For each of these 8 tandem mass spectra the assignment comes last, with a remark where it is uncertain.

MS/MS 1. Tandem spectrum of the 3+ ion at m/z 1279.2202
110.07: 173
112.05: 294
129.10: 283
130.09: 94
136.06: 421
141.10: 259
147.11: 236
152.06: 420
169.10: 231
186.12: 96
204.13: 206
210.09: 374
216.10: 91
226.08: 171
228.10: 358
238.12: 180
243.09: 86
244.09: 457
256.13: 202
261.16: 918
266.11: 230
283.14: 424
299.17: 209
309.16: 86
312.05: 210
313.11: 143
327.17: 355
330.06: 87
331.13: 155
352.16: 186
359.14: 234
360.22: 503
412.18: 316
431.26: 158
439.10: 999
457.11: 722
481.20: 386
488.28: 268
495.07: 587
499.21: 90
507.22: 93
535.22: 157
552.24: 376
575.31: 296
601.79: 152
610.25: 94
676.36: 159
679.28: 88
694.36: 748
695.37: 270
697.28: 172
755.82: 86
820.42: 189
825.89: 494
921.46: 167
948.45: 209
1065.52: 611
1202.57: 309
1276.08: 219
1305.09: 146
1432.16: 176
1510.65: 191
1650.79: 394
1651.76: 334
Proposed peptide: unassigned
Measured neutral mass: 3834.639 Da

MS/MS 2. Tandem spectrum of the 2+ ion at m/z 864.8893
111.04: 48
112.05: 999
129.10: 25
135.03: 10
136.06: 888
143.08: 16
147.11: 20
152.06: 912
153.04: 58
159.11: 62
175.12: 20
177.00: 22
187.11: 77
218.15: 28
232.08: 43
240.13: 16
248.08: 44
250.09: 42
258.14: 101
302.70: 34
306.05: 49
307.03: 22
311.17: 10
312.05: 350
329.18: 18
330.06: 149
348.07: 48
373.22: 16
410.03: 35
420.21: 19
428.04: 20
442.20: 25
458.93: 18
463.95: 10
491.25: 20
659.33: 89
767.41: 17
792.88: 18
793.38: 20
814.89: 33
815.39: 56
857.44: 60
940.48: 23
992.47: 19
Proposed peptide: unknown
Measured neutral mass: 1727.764 Da

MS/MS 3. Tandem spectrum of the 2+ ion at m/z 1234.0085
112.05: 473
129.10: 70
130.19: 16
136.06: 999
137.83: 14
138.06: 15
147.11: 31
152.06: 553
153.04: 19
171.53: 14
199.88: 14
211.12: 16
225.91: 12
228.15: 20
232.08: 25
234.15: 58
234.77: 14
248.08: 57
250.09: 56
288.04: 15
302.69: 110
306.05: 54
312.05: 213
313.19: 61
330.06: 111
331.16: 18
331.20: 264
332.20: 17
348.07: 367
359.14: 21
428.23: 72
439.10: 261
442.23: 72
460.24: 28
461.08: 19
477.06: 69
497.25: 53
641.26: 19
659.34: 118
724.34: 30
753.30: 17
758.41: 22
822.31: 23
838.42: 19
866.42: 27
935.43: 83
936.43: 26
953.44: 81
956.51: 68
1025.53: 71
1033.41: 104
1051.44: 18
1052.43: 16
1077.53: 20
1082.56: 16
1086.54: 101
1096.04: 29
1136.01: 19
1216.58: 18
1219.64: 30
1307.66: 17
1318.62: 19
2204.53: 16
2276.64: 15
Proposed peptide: unidentified
Measured neutral mass: 2466.002 Da

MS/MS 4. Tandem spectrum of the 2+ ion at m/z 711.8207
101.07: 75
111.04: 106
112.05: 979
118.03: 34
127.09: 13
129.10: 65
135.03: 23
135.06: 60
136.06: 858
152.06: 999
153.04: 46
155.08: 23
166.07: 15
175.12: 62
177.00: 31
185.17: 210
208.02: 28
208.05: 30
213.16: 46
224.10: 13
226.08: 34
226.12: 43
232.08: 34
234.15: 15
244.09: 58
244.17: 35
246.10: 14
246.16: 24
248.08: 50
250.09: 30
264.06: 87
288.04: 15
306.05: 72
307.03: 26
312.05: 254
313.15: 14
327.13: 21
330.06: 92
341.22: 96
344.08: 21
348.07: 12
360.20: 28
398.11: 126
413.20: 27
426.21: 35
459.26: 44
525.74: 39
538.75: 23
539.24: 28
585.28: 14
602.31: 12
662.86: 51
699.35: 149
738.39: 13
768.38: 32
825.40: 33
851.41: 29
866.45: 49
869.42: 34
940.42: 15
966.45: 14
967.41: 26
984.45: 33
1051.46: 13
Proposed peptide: none found
Measured neutral mass: 1421.627 Da

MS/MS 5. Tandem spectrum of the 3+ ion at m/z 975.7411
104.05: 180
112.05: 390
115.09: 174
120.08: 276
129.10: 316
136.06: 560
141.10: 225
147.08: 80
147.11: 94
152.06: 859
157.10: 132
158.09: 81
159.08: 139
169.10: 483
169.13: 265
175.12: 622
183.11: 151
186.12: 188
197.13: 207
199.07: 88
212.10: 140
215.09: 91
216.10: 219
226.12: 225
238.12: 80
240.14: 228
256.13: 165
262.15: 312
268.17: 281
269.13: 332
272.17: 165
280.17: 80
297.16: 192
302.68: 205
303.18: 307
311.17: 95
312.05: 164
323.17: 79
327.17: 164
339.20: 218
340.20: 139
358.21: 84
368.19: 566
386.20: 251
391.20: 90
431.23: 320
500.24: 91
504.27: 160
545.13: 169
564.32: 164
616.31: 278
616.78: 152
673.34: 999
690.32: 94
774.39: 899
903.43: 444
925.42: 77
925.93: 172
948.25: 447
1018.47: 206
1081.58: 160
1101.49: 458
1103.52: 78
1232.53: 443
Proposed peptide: none found
Measured neutral mass: 2924.201 Da

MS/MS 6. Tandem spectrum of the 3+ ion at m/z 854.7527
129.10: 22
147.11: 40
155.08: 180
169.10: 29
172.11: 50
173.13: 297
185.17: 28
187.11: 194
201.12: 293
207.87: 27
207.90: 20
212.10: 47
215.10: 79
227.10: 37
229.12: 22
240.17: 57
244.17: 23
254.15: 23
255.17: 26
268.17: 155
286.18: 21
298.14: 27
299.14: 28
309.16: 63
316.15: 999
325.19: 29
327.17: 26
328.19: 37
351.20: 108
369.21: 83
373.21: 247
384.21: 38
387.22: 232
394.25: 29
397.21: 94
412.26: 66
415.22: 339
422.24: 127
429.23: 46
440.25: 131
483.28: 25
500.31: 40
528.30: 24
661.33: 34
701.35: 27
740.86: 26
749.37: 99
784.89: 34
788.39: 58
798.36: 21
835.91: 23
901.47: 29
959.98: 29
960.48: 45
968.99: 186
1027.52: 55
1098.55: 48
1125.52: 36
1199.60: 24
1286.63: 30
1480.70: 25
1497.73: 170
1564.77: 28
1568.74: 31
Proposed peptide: SLDVIPGLTAPNSTAGS(ph)ISGRDPEK
Estimated confidence: highly likely
Backbone bonds with an ion: 10 of 24 | Measured neutral mass: 2561.236 Da
Fragment matches: 129.10: y1-H2O, 147.11: y1, 155.08: int PG, 169.10: int AP, 173.13: a2, 187.11: y3++, 201.12: b2, 212.10: int PN, 215.10: int DV, 227.10: int PE, 229.12: int LD, 268.17: int IPG, 286.18: int LTA, 298.14: b3-H2O, 299.14: int PNS, 316.15: b3, 328.19: int LDV, 369.21: int PGLT, 373.21: y3, 387.22: a4, 397.21: b4-H2O, 415.22: b4, 440.25: int PGLTA, 500.31: a5, 528.30: b5, 701.35: y6, 749.37: y15-H3PO4++, 784.89: y16-H3PO4++, 788.39: y7, 798.36: y15++, 901.47: y8, 968.99: y20-H3PO4++, 1027.52: y10-H3PO4, 1098.55: y11-H3PO4, 1199.60: y12-H3PO4, 1286.63: y13-H3PO4, 1497.73: y15-H3PO4

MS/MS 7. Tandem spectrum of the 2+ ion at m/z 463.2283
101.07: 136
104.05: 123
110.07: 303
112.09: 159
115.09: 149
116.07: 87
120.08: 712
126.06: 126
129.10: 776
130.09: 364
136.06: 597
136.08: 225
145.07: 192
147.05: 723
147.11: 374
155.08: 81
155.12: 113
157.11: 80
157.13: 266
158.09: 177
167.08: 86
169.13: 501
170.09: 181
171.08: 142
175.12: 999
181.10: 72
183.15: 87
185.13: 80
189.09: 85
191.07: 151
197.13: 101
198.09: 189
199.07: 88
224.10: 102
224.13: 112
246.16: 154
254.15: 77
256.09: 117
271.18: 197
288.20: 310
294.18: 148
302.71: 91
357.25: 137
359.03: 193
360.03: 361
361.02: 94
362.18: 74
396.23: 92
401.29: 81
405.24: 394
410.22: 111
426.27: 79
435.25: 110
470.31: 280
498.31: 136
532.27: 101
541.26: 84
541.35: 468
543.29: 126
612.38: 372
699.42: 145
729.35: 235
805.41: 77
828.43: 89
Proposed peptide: QSAAS(ph)ILR
Estimated confidence: almost certain
Backbone bonds with an ion: 3 of 7 | Measured neutral mass: 924.442 Da
Fragment matches: 101.07: a1, 112.09: imm R-NH3, 157.11: y1-H2O, 158.09: y1-NH3, 175.12: y1, 198.09: b2-H2O, 199.07: b2-NH3, 271.18: y2-NH3, 288.20: y2, 401.29: y3, 470.31: y4-H3PO4, 541.35: y5-H3PO4, 612.38: y6-H3PO4, 699.42: y7-H3PO4

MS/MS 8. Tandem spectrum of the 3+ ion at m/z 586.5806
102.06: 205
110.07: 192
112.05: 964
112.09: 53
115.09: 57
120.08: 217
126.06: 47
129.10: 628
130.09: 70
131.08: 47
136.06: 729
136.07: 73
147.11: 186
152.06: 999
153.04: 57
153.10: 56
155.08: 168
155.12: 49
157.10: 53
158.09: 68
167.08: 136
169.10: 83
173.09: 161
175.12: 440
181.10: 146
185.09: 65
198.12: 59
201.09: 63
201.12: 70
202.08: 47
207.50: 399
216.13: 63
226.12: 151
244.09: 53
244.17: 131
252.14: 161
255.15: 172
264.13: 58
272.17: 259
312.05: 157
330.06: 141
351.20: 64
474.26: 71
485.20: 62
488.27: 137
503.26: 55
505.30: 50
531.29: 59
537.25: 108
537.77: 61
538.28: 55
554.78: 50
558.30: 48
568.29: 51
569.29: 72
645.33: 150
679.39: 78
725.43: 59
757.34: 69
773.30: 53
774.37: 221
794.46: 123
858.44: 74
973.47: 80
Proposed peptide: S(ph)ESQASNSIENGTTPR
Estimated confidence: about even
Lower-ranked matches: SES(ph)QASNSIENGTTPR (less likely); SESQAS(ph)NSIENGTTPR (less likely); SESQASNS(ph)IENGTTPR (less likely)
Measured neutral mass: 1756.720 Da
Fragment matches (top candidate): 102.06: imm E, 112.09: imm R-NH3, 158.09: y1-NH3, 175.12: y1, 255.15: y2-NH3, 272.17: y2, 474.26: y4, 485.20: b5-H3PO4, 531.29: y5, 645.33: y6, 757.34: y7-NH3, 773.30: b8-H3PO4, 774.37: y7

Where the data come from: The sample was prepared from Neurospora crassa. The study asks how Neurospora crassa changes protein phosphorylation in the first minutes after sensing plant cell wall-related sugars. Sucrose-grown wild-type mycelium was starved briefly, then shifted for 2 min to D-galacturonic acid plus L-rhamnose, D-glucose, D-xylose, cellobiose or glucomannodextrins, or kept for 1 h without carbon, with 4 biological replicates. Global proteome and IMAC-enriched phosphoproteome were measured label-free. Acquired on Q Exactive.